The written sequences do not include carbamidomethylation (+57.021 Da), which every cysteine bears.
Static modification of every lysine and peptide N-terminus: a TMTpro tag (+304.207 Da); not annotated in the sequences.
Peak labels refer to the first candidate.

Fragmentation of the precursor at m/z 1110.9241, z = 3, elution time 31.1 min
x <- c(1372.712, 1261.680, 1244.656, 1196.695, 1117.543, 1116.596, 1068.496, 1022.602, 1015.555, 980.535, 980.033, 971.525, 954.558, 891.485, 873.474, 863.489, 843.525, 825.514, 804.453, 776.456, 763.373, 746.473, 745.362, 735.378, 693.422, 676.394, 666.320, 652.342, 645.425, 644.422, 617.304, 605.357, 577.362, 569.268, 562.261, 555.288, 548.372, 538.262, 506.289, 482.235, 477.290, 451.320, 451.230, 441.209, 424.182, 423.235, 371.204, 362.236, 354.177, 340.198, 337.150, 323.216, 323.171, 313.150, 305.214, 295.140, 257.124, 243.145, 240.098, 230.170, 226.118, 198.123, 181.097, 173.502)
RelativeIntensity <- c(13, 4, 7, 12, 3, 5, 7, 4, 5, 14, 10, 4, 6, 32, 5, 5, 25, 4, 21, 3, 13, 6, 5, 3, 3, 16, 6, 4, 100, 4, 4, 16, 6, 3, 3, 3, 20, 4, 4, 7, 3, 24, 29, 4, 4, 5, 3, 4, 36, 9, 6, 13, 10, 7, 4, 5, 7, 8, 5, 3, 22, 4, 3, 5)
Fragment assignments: y1 at 451.320, y2 at 548.372, y3 at 645.425, y3^2+ at 323.216, y4 at 746.473, y5 at 843.525, y8 at 1196.695, y15^2+ at 980.033, b1 at 362.236, b3 at 506.289, b4 at 605.357, b5 at 676.394, b6 at 804.453, b7 at 891.485, b9 at 1116.596, b10 at 1244.656, b11 at 1372.712, y5-H2O at 825.514, y6-NH3 at 954.558, y6-H2O^2+ at 477.290, b7-H2O at 873.474, a4 at 577.362, a6 at 776.456, a7 at 863.489, internal PQ-CO at 198.123, internal PQ at 226.118, internal QQ at 257.124, internal QSP-H2O at 295.140, internal QSP at 313.150, internal QPP at 323.171, internal PQQ at 354.177, internal QSPQ at 441.209, internal QQPP at 451.230, internal PQQQ at 482.235, internal PQQPS at 538.262, internal PQQPSQ at 666.320, intact tag at 305.214, y15^2+ isotope at 980.535
Top candidate: GSGVAQSPQQQPPQQPSQPQQPTPPK (prob. 0.99)
Bond coverage: 15 of 25; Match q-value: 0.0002; Taxon: Rattus norvegicus; Observed mass: 3329.750 Da; Order not fixed by the main ion series: S2-G3, P8-Q9, P12-Q18, P19-Q21

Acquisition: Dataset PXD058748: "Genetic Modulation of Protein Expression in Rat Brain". The sample derives from Rattus norvegicus. Brain proteomes of two parental rat strains and 29 HXB/BXH recombinant inbred strains were profiled by TMT-based proteomics to map genetic regulation of protein expression. Runs are fractions of pooled TMT-labelled samples, so individual strains are mixed within each run. Sample details: material: whole brain. Protein digestion was performed with trypsin. Spectra were recorded on Orbitrap Fusion using HCD fragmentation.